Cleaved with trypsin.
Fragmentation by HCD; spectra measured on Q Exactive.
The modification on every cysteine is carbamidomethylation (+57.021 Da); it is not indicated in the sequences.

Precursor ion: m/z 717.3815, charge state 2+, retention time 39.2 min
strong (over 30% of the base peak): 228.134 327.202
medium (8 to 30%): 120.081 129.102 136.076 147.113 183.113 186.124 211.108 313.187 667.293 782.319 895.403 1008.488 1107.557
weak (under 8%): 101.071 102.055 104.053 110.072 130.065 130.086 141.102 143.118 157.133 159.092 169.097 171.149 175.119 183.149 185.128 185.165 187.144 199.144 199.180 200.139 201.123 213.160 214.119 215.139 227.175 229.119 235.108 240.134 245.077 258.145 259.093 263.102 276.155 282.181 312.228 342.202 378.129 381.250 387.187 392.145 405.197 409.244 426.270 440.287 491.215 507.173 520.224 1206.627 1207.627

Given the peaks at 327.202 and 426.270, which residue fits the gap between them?
With a residue mass of 99.068, valine (V) matches the gap of 99.068.

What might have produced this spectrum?
INVVILDFDEEK (99%)

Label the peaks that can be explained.
ion	m/z
immonium E	102.055
immonium F	120.081
y1-H2O	129.102
y1-NH3	130.086
y1	147.113
int. VV-CO	171.149
int. VI-CO	185.165
int. NV-CO	186.124
int. VV	199.144
int. IL-CO	199.180
a2	200.139
int. LD-CO	201.123
b2-NH3	211.108
int. VI	213.160
int. NV	214.119
int. IL	227.175
b2	228.134
int. LD	229.119
int. DF-CO	235.108
int. DE	245.077
y2-H2O	258.145
int. EE	259.093
int. DF	263.102
y2	276.155
int. VVI	312.228
int. NVV	313.187
b3	327.202
int. ILD	342.202
int. DFD	378.129
y3-H2O	387.187
int. FDE	392.145
y3	405.197
b4-NH3	409.244
b4	426.270
int. LDFD	491.215
int. DFDE	507.173
y4	520.224
y5	667.293
y6	782.319
y7	895.403
y8	1008.488
y9	1107.557
y10	1206.627
y10 M+1	1207.627

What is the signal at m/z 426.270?
The ion at m/z 426.270 is b4, corresponding to the first 4 residues (INVV), charge 1+.

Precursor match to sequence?
By calculation the m/z is 717.3798, which means an error of +2.4 ppm.

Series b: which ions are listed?
b2, b3 and b4.

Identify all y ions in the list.
y1, y2, y3, y4, y5, y6, y7, y8, y9 and y10.